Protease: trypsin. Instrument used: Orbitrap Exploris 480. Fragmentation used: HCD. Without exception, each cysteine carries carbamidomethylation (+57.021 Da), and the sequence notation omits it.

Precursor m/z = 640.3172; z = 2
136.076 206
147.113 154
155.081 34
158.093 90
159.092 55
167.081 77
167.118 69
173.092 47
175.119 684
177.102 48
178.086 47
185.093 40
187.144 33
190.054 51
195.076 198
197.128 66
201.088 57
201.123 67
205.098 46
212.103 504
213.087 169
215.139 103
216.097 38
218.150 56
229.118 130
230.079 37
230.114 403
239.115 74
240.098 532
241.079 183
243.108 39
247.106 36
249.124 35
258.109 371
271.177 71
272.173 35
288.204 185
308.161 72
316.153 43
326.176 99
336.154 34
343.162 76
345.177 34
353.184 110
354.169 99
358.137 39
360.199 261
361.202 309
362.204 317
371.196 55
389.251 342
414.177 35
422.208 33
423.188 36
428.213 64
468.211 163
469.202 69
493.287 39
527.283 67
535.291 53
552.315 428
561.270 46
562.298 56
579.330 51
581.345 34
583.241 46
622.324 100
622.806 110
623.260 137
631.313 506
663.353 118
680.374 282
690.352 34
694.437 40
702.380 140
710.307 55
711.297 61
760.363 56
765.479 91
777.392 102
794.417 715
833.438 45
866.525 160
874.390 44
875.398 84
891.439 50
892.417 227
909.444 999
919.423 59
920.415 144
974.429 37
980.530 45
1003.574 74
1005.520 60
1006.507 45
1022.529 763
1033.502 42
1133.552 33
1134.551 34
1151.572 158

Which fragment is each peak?
- imm Y, 136.076
- y1-17, 158.093
- y1, 175.119
- internal TL-28, 187.144
- internal TL-18, 197.128
- internal ID-28, 201.123
- internal TL, 215.139
- internal ID, 229.118
- internal DN, 230.079
- a2, 230.114
- b2-18, 240.098
- b2-17, 241.079
- internal NQ, 243.108
- b2, 258.109
- y2-17, 271.177
- y2, 288.204
- internal IDN, 343.162
- b3-18, 353.184
- b3-17, 354.169
- internal DNQ, 358.137
- b3, 371.196
- y3, 389.251
- b4-18, 468.211
- y4-17, 535.291
- y4, 552.315
- b5-17, 583.241
- p-18^2, 631.313
- y5-17, 663.353
- y5, 680.374
- b6-18, 710.307
- b6-17, 711.297
- y6-17, 777.392
- y6, 794.417
- y7-18, 891.439
- y7-17, 892.417
- y7, 909.444
- b8-18, 974.429
- y8, 1022.529
- y9-18, 1133.552
- y9-17, 1134.551
- y9, 1151.572

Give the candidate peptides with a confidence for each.
#1 QEIDNQYTLR (confidence 99%)

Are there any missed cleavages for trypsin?
No missed sites.

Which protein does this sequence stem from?
CRAL-TRIO domain-containing protein (A0A8R1WHM2), residues 66 to 75 (shared; other genes: 4).